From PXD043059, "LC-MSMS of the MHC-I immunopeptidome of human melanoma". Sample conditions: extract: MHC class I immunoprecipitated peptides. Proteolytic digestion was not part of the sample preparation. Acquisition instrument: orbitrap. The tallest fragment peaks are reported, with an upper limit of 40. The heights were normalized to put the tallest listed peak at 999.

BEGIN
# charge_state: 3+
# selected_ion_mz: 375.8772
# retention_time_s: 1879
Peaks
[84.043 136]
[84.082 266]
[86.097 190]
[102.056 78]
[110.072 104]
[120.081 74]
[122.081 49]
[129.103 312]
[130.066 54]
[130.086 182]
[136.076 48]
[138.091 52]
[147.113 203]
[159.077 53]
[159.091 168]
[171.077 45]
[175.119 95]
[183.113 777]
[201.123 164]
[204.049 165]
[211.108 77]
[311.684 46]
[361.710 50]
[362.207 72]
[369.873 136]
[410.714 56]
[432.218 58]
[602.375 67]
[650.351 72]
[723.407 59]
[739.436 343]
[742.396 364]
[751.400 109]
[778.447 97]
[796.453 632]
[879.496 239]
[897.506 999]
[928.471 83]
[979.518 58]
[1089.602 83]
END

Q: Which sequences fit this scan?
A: EVTGHRWLK - 0.99

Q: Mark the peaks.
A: 897.506 is y7, 796.453 is y6, 739.436 is y5, 129.103 is y1-H2O, 84.082 is imm(K-NH3), 879.496 is y7-H2O, 147.113 is y1, 86.097 is imm(L/I), 130.086 is y1-NH3, 159.091 is imm(W), 201.123 is a2, 369.873 is p-H2O 3+, 84.043 is imm(E-H2O), 110.072 is imm(H), 102.056 is a1, 211.108 is b2-H2O, 602.375 is y4, 979.518 is b8, 159.077 is int TG, 361.710 is y5-NH3 2+